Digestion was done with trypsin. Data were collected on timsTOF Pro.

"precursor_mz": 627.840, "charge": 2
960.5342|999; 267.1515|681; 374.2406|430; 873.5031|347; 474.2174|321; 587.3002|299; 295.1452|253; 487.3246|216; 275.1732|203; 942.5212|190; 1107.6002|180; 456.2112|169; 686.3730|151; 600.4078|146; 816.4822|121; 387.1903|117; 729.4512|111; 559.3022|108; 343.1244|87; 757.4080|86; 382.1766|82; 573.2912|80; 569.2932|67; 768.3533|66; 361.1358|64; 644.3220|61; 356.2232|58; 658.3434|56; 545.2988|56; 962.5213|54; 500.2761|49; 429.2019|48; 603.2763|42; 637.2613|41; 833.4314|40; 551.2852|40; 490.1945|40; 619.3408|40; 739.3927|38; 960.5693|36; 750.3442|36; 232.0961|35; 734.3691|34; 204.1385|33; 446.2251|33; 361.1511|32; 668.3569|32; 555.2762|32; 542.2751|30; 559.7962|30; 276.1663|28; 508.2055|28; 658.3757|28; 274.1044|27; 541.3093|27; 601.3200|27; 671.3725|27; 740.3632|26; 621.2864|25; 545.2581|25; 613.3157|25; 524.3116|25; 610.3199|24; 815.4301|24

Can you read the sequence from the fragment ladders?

Precursor at m/z 627.840 and 2+, hence neutral mass 1253.665 Da.

y series (read from the C-terminus; start 19.018, water plus a proton):
y? 275.1732: +256.1554 = a gap (could be K + Q, in either order)
y? 374.2406: +99.0674 = V
y? 487.3246: +113.0840 = L/I
y? 600.4078: +113.0832 = L/I
y? 729.4512: +129.0434 = E
y? 816.4822: +87.0310 = S
y? 873.5031: +57.0209 = G
y? 960.5342: +87.0311 = S
y? 1107.6002: +147.0660 = F
How far from the last y ion to MH+? 147.07 = F

b ions read from the N-terminal end; the starting point is a proton (1.007):
b2 295.1452: +294.1379 = possibly F + F
b3 382.1766: +87.0314 = S
b? 768.3533: +386.1767 = a gap, left open

So far the sequence reads FFSGSELLV(256.1554 Da), with masses in place of the unread parts. Read L as L or I.

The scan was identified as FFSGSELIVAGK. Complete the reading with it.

The gap of 256.1554 is AGK, calculated 256.154.
Whole peptide: calculated 1253.666 Da, measured 1253.665.

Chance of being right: 0.99
Interpreted peaks:
- 960.5342: y10
- 267.1515: a2
- 374.2406: y4
- 873.5031: y9
- 295.1452: b2
- 487.3246: y5
- 275.1732: y3
- 942.5212: y10-18
- 1107.6002: y11
- 600.4078: y6
- 816.4822: y8
- 387.1903: int GSEL
- 729.4512: y7
- 382.1766: b3
- 768.3533: b7
- 361.1358: int SGSE
- 356.2232: y7-18^2+
- 545.2988: y11-18^2+
- 637.2613: b6-18
- 750.3442: b7-18
- 274.1044: int GSE
- 740.3632: a7